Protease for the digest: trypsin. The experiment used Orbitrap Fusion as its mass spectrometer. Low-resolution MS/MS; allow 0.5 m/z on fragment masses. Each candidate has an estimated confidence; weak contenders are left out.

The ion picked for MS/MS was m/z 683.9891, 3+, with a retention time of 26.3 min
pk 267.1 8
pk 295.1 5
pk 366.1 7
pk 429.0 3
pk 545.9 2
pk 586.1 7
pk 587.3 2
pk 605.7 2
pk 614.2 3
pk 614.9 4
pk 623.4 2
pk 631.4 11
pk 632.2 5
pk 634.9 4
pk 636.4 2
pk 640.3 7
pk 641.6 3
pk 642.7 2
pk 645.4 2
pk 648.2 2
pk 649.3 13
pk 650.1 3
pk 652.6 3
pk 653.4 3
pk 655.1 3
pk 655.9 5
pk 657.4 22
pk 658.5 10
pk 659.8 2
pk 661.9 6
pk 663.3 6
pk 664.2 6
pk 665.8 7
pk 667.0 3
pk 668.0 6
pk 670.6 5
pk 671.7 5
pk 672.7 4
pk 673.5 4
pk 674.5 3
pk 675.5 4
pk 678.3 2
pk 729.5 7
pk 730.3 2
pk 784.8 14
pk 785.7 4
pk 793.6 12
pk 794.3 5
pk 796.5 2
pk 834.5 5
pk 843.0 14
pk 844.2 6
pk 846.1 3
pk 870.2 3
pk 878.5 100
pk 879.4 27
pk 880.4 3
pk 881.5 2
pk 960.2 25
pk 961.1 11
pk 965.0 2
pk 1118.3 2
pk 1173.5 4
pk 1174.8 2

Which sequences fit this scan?
MYAVQFHPEVEHSQYGK
Confidence: almost certain, 98%
Runners-up: -

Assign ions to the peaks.
267.1 (a2), 295.1 (b2), 366.1 (b3), 587.3 (y10++), 655.9 (y11++), 657.4 (b11-H2O++), 729.5 (y12++), 784.8 (y13-H2O++ or y13-NH3++), 793.6 (y13++), 878.5 (y15++), 960.2 (y16++), 1173.5 (y10)